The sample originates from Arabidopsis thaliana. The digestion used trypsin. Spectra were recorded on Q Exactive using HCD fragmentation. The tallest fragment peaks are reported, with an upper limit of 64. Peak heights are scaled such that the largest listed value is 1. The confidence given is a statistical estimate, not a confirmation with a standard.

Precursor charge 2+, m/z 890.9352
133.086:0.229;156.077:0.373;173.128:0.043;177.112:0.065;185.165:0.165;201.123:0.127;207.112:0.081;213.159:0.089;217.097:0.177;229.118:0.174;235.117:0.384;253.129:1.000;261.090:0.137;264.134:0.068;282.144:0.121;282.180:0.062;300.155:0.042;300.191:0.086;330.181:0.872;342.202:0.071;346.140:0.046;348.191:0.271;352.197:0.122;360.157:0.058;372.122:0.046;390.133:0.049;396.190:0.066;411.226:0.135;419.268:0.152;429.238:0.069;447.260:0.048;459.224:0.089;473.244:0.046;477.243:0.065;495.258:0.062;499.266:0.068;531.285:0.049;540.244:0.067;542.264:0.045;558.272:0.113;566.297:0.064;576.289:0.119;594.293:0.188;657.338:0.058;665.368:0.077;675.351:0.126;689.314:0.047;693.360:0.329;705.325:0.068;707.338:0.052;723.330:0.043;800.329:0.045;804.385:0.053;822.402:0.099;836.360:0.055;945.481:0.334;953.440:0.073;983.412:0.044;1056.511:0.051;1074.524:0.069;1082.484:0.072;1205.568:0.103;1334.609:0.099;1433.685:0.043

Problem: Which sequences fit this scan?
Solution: FSLVEMEPTTFFVPH
P(correct): 99%

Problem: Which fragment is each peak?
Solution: 156.08: y1, 173.13: int SL-CO, 185.17: int LV-CO, 201.12: int SL, 207.11: a2, 213.16: int LV, 217.10: b2-H2O, 229.12: int VE, 235.12: y2-H2O, 253.13: y2, 261.09: int EM, 282.14: int PTT-H2O, 282.18: int SLV-H2O, 300.16: int PTT, 300.19: int SLV, 330.18: b3-H2O, 342.20: int LVE, 348.19: b3, 352.20: y3, 360.16: int VEM, 372.12: int EME-H2O, 390.13: int EME, 396.19: int TFF, 447.26: b4, 473.24: y8²⁺, 495.26: int TFFV, 499.27: y4, 594.29: int PTTFF, 693.36: int PTTFFV, 707.34: b6, 945.48: y8, 1056.51: y9-H2O, 1074.52: y9, 1205.57: y10, 1334.61: y11, 1433.69: y12

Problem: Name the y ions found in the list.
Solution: y1, y2, y3, y4, y8, y9, y10, y11 and y12.

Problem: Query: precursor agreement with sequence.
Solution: Error in ppm: +0.9 (calculated m/z 890.9344).

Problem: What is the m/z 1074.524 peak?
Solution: For m/z 1074.524, the assignment is y9: the last 9 residues (EPTTFFVPH), charge 1+.